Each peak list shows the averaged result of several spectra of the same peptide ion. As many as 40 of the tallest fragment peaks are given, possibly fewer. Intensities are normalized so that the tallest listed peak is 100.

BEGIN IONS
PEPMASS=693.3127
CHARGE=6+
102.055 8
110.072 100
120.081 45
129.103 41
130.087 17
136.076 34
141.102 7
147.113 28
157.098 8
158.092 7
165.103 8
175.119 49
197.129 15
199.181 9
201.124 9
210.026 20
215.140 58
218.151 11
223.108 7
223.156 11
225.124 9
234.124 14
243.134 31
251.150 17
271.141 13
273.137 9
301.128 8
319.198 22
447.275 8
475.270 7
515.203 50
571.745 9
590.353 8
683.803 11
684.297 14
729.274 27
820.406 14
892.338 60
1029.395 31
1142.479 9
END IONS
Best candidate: TGSAYAEN(deam)N(deam)AQTTNESAGQKVDSSMNKVGNFMDDSAITAK (prob. 10%) or TGSAYAEN(deam)NAQTTNESAGQKVDSSMNKVGN(deam)FMDDSAITAK (prob. 5%) or TGSAYAENN(deam)AQTTNESAGQKVDSSMNKVGN(deam)FMDDSAITAK (prob. 5%) or TGSAYAEN(deam)NAQTTNESAGQKVDSSMN(deam)KVGNFMDDSAITAK (prob. 5%)
The fragments leave the site open.
Fragment assignments under the best match:
147.113  y1
218.151  y2
319.198  y3
590.353  y6
820.406  y8
129.103  y1-18
130.087  y1-17
201.124  y2-17
892.338  b9-18
271.141  internal VGN
102.055  imm(E)
120.081  imm(F)
136.076  imm(Y)

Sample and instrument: Sample organism: Escherichia coli. Ions fragmented via HCD.